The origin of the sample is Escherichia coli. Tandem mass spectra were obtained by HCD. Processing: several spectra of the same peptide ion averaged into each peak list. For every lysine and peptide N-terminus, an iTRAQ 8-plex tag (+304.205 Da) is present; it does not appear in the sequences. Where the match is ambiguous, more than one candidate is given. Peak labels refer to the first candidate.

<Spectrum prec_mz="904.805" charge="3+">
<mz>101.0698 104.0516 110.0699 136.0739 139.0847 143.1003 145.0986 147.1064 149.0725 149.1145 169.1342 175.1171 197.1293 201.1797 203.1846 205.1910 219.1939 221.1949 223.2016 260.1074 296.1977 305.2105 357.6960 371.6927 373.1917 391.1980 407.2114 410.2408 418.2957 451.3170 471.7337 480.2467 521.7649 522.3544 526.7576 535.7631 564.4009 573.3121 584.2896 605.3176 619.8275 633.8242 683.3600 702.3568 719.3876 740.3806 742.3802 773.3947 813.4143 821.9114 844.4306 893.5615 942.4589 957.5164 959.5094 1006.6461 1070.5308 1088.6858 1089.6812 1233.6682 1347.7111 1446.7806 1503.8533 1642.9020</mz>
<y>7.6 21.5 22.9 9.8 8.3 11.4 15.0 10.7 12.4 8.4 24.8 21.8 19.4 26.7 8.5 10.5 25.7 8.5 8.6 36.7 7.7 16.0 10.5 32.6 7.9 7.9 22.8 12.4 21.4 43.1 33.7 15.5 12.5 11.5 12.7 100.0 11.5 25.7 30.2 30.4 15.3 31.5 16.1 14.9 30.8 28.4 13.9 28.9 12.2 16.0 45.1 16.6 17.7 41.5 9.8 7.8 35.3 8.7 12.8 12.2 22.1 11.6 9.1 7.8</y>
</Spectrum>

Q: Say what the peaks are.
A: 175.1171 (y(1) +R), 573.3121 (y(5)), 702.3568 (y(6) +E), 773.3947 (y(7) +A), 844.4306 (y(8) +A), 957.5164 (y(9) +L), 1233.6682 (y(11) +YL), 1347.7111 (y(12) +N), 1446.7806 (y(13) +V), 1642.9020 (y(15) +PV), 605.3176 (b(3) +NAD), 742.3802 (b(4) +H), 371.6927 (b(4)++), 813.4143 (b(5) +A), 407.2114 (b(5)++), 942.4589 (b(6) +E), 471.7337 (b(6)++), 1070.5308 (b(7) +Q), 535.7631 (b(7)++), 584.2896 (b(8)++ +P), 633.8242 (b(9)++ +V), 683.3600 (b(10)++ +V), 740.3806 (b(11)++ +N), 821.9114 (b(12)++ +Y), 526.7576 (b(7)-H2O++), 169.1342 (int PV-CO), 197.1293 (int PV), 296.1977 (int PVV), 391.1980 (int NYL), 410.2408 (int PVVN), 101.0698 (imm. Q), 110.0699 (imm. H), 136.0739 (imm. Y), 305.2105 (tag ion)

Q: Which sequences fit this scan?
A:
  NADHAEQPVVNYLLAAEAAQQR, near certain, 99%

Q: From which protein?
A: Protein HemY (hemY, P0ACB7), residues 110 to 131.

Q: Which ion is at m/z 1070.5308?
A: The peak at m/z 1070.5308 is b(7): the first 7 residues (NADHAEQ), charge 1+.